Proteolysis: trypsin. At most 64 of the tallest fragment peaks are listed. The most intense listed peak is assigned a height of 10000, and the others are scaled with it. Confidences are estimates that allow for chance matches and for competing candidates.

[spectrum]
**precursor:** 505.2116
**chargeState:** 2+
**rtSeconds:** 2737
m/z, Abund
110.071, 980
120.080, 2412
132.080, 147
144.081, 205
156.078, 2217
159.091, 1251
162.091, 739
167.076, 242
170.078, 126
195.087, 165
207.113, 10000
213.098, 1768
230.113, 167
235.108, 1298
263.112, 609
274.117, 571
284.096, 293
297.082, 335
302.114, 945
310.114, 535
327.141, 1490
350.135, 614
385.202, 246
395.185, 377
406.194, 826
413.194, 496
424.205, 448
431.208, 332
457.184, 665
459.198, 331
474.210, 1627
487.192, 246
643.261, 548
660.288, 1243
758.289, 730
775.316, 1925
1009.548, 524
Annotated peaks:
156.078 y1
213.098 y2
327.141 y3
474.210 y4
660.288 y5
775.316 y6
235.108 b2
350.135 b3
195.087 y2-H2O
310.114 y3-NH3
457.184 y4-NH3
643.261 y5-NH3
758.289 y6-NH3
207.113 a2
274.117 internal-DW-CO
302.114 internal-DW
110.071 immonium H
120.080 immonium F
159.091 immonium W
Top candidate: SFDWFNGH
Estimated probability: 99%
Modifications: none
Molecular formula: C48H56N12O13
Monoisotopic mass: 1008.4090 Da
Bonds covered: 6 of 7
Precursor neutral mass: 1008.409 Da
Specificity: one end was not made by the enzyme